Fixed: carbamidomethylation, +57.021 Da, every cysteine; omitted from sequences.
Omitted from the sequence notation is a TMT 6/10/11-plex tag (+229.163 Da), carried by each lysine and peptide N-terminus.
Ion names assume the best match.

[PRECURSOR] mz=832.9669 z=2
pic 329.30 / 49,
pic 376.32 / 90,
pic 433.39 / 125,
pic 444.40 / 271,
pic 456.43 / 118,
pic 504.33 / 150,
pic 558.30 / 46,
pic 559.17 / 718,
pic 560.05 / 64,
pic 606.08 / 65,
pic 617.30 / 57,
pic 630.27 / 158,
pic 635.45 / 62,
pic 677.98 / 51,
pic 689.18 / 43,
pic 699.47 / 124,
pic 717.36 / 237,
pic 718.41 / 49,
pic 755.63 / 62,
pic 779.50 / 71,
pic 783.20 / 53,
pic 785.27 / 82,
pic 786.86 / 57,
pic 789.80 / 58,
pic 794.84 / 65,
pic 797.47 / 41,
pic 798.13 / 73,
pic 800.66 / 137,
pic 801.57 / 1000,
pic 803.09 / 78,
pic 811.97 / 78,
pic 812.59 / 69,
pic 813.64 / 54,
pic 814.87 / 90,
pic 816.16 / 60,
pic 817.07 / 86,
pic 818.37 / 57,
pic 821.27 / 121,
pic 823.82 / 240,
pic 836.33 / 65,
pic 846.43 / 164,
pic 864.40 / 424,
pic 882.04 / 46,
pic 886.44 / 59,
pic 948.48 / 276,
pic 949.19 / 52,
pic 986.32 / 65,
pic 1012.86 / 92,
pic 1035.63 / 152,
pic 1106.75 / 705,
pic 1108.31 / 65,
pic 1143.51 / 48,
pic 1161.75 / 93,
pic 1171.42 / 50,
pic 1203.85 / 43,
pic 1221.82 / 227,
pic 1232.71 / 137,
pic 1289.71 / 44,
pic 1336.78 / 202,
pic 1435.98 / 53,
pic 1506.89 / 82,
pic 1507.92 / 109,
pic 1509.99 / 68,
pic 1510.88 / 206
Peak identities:
y1 +K	376.32
y2 +G	433.39
y3 +A	504.33
y4 +L	617.30
y6 +PS	801.57
y7 +F	948.48
y8 +S	1035.63
y9 +A	1106.75
y10 +D	1221.82
y11 +D	1336.78
b1 +V	329.30
b2 +D	444.40
b3 +D	559.17
b4 +A	630.27
b5 +S	717.36
b6 +F	864.40
b9 +PSL	1161.75
b10 +A	1232.71
b11 +G	1289.71
y10-H2O	1203.85
b5-H2O	699.47
b6-H2O	846.43
b9-H2O	1143.51
precursor-H2O^2	823.82
b3 M+1	560.05
b5 M+1	718.41
Top candidate: VDDASFPSLAGK, probability 0.99
Elemental formula: C69[13C]8H123N15[15N]2O23
Precursor mass error: +0.3 ppm
Intensity explained: 68%
Bond coverage: 10 of 11
Protein: Hyaluronan/mRNA-binding protein domain-containing protein (PAPYR_10430, A0ABQ8U5Z8)
Protein positions: 282-293
Taxon: Paratrimastix pyriformis
Neutral mass: 1663.919 Da

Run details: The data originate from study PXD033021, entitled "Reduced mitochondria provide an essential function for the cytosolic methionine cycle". Sampled organism(s): Paratrimastix pyriformis. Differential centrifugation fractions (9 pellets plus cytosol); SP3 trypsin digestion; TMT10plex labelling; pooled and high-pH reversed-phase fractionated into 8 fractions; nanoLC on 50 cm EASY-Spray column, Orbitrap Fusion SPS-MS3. Sample details: material: cells; tmt channels: differential centrifugation subcellular fractions (LOPIT). Protein cleavage by trypsin. Instrument: Orbitrap Fusion, CID. Fragments were measured at unit resolution, so match them within 0.5 m/z.